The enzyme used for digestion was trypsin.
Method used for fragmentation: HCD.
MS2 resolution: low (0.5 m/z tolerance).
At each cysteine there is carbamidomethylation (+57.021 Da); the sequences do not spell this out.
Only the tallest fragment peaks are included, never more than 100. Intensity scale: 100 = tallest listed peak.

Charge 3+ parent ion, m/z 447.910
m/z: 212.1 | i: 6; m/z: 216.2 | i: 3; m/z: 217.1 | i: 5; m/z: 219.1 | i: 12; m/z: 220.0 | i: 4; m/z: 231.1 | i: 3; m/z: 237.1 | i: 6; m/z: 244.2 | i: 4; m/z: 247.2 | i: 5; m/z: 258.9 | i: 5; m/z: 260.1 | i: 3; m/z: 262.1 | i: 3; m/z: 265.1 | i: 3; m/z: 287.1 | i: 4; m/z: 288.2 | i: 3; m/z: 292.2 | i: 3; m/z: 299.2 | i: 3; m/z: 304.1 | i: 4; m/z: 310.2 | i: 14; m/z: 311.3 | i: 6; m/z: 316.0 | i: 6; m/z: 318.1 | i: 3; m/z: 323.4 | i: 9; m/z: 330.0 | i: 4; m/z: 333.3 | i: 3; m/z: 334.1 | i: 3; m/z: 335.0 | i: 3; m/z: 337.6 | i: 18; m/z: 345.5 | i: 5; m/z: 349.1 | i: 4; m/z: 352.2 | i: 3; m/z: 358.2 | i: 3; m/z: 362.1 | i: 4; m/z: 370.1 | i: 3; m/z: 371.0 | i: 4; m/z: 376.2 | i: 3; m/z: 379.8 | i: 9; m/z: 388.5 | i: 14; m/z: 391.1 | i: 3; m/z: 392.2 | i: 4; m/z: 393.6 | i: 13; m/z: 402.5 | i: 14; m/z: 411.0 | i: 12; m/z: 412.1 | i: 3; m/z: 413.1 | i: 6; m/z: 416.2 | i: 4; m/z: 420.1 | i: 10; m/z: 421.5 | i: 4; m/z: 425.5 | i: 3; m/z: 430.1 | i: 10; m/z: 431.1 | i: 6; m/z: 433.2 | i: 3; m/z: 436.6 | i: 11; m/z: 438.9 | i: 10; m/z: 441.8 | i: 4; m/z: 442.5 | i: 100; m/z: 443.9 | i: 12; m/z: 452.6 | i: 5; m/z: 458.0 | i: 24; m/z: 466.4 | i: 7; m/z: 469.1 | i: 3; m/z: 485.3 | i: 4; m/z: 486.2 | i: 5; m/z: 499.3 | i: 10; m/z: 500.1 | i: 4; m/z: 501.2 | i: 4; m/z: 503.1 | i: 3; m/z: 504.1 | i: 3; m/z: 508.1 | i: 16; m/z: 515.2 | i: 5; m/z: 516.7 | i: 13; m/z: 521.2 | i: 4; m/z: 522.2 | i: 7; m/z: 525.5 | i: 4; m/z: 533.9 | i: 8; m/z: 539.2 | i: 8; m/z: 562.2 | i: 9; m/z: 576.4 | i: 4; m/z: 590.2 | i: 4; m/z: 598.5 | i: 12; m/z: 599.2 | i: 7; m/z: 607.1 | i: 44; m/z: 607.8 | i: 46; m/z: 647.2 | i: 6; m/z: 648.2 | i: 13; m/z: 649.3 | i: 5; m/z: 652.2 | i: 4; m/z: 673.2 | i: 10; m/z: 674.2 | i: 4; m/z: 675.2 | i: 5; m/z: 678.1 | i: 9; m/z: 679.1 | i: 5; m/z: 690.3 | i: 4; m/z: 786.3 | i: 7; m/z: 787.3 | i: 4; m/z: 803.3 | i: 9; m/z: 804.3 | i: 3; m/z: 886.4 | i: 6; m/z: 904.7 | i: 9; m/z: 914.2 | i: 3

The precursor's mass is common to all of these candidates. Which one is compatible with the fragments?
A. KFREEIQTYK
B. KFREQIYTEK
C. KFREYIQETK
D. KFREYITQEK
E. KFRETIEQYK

A: KFREEIQTYK.

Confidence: almost certain
Assignments: 310.2 y2 +YK, 411.0 y3 +T, 539.2 y4 +Q, 533.9 y8++, 607.8 y9++ +F, 690.3 b5, 803.3 b6 +I, 402.5 b6++, 516.7 b8++ +QT, 598.5 b9++ or y9-H2O++, 412.1 y3 isotope, 804.3 b6 isotope